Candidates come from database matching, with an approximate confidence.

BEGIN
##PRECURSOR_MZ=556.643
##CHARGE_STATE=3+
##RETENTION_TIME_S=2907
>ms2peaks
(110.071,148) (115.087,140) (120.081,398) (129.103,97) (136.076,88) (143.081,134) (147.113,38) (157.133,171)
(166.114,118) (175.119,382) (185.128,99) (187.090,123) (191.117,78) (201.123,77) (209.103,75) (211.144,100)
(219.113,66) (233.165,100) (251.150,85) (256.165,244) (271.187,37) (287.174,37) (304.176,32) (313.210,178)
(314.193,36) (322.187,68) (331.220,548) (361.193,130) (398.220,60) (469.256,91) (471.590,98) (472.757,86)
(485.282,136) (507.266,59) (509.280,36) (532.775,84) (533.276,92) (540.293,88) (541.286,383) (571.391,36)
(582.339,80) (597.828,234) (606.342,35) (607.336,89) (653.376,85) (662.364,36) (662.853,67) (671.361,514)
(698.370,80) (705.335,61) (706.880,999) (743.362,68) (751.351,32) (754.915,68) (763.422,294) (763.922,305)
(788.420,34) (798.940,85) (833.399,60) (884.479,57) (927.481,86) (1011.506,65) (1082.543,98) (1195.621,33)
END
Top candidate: AAIAFLHALWQDRR (prob. 99%)
Mods: none | Formula: C77H118N24O18 | Monoisotopic mass: 1666.9056 Da | Backbone bonds with an ion: 9 of 13 | Neutral mass: 1666.907 Da | Stretches of unproven order: A8-D12
Annotated peaks:
* 110.071 = imm. H
* 115.087 = a2
* 120.081 = imm. F
* 143.081 = b2
* 157.133 = internal-AI-CO
* 166.114 = y2++
* 175.119 = y1
* 185.128 = internal-AI
* 191.117 = internal-AF-CO
* 209.103 = internal-HA
* 219.113 = internal-AF
* 251.150 = internal-LH
* 256.165 = b3
* 313.210 = y2-H2O
* 314.193 = y2-NH3
* 322.187 = internal-LHA
* 331.220 = y2
* 398.220 = internal-FLH
* 469.256 = internal-AFLH
* 471.590 = y11+++
* 472.757 = y7++
* 532.775 = y8-NH3++
* 533.276 = y8-NH3++ iso1
* 541.286 = y8++
* 597.828 = y9++
* 662.853 = y10-NH3++
* 671.361 = y10++
* 698.370 = y11-NH3++
* 706.880 = y11++
* 743.362 = y5-NH3
* 754.915 = y12-NH3++
* 763.422 = y12++
* 763.922 = y12++ iso1
* 798.940 = y13++
* 927.481 = y7-NH3

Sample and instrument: Sample species: Homo sapiens. Enzyme: trypsin. Fragmentation: HCD.